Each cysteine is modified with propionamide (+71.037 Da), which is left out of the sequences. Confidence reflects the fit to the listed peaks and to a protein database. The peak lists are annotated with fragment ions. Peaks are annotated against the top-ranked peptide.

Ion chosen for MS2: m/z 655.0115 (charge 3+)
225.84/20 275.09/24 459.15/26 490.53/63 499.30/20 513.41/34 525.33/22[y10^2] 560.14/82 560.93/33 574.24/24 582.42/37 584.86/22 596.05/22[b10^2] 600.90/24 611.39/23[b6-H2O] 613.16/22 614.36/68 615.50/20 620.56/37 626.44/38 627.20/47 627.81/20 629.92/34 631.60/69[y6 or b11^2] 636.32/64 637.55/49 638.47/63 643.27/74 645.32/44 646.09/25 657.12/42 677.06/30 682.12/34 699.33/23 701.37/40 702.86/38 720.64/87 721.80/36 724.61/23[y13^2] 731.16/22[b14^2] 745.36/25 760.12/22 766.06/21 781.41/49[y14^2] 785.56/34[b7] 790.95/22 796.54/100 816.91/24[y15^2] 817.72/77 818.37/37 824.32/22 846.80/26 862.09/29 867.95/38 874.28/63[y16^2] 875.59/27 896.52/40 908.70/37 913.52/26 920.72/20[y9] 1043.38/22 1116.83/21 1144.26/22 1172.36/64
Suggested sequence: ESDAILREEFAAAGLDKK
P(correct): 99%
Formula: C85H139N23O30; Calculated monoisotopic mass: 1962.0058 Da; Bonds covered: 9 of 17; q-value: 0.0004; Source protein: GMP synthase (glutamine-hydrolyzing) (CPZ25_011430, A0A4V1GM36); Observed mass: 1962.013 Da; Order not fixed by the main ion series: E1-S2, L6-R7, A11-G14, L15-K18

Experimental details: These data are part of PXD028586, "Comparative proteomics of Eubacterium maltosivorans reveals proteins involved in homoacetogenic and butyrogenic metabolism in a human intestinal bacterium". Sample source (organism): Eubacterium maltosivorans. Recorded for this sample: material: cells; time: late exponential phase. Digestion enzyme: trypsin. MS2 spectra: CID, acquired on LTQ Orbitrap. Fragments were measured at unit resolution, so match them within 0.5 m/z.